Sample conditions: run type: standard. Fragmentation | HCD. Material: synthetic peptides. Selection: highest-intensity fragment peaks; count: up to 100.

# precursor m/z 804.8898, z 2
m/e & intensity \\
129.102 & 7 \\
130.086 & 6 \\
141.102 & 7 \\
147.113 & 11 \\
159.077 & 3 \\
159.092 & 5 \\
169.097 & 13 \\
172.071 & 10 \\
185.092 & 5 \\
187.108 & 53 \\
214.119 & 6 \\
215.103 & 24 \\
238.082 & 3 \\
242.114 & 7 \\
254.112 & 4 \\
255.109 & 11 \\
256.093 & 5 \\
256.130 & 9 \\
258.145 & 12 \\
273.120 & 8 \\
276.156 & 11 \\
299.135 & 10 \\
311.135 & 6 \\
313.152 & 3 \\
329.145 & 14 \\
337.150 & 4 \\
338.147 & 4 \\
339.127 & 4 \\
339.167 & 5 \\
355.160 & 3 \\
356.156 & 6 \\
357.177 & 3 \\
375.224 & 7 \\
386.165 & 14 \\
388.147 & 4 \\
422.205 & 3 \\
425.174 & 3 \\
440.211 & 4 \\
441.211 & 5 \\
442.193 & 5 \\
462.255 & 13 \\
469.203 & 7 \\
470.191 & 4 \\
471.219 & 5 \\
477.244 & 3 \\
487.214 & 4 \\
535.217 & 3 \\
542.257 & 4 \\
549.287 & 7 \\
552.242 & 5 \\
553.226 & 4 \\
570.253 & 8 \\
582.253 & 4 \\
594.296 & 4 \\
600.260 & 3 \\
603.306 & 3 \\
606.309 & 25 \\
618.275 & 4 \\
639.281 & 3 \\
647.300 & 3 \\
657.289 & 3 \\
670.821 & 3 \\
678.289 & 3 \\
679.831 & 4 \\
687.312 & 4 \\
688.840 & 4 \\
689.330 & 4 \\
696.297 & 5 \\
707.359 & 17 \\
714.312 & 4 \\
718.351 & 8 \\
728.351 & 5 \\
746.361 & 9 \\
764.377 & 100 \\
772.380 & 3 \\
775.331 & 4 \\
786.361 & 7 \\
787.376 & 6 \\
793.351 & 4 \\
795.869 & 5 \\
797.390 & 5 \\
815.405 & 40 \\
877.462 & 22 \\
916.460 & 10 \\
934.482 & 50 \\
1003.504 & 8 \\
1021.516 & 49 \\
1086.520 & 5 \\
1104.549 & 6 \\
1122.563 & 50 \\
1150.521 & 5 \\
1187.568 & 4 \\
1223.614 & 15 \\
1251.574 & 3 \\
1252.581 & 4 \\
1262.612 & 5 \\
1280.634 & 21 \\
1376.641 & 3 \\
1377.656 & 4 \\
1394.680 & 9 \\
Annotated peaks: 129.102 y1-H2O; 130.086 y1-NH3; 147.113 y1; 159.077 internal GT; 172.071 internal NG; 187.108 a2; 214.119 internal VN; 215.103 b2; 255.109 internal NGT-H2O; 258.145 y2-H2O; 273.120 internal NGT; 276.156 y2; 311.135 b3-H2O; 329.145 b3; 375.224 y3; 386.165 b4; 462.255 y4; 469.203 b5-H2O; 470.191 b5-NH3; 487.214 b5; 549.287 y5; 570.253 b6-H2O; 603.306 y13-H2O^2; 606.309 y6; 657.289 b7-H2O; 688.840 y15-H2O^2; 689.330 y15-NH3^2; 707.359 y7; 746.361 y8-H2O; 764.377 y8; 877.462 y9; 934.482 y10; 1003.504 y11-H2O; 1021.516 y11; 1104.549 y12-H2O; 1122.563 y12; 1223.614 y13; 1262.612 y14-H2O; 1280.634 y14; 1377.656 y15-NH3; 1394.680 y15
Peptide call: DVNGTTSGIGTGSSVEK (near certain, 99%)
Modified residues: none | Elemental formula: C64H109N19O29 | Calculated monoisotopic mass: 1607.7639 Da | Precursor error: +0.7 ppm | Intensity explained: 68% | Order not shown by the fragments: D1-V2